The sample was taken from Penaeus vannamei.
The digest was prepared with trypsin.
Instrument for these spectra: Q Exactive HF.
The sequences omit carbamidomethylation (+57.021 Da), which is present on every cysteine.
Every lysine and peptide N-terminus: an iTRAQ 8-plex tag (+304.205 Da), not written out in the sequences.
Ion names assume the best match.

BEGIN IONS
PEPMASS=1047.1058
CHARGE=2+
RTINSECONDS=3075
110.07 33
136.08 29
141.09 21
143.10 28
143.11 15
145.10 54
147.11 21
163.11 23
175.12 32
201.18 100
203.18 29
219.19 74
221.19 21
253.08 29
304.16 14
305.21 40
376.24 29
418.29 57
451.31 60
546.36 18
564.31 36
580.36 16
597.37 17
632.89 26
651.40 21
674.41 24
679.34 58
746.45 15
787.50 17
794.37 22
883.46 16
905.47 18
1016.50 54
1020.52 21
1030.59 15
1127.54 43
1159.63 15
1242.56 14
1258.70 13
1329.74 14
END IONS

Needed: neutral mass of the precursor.
2092.197 Da, i.e. (m/z − 1.00728) × 2.

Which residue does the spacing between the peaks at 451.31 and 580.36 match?
The observed gap, 129.05, agrees with the residue mass of glutamate (E), 129.04.

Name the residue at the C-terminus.
K = lysine.

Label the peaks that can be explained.
b1+ at 418.29 | y1+ at 451.31 | b2+ at 546.36 | y2+ at 580.36 | y3+ at 651.40 | b3+ at 674.41 | b4+ at 787.50 | b6+ at 1030.59 | b7+ at 1159.63 | b8+ at 1258.70 | b9+ at 1329.74

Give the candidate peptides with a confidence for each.
1. LQQLQDEVALAEK (0.99)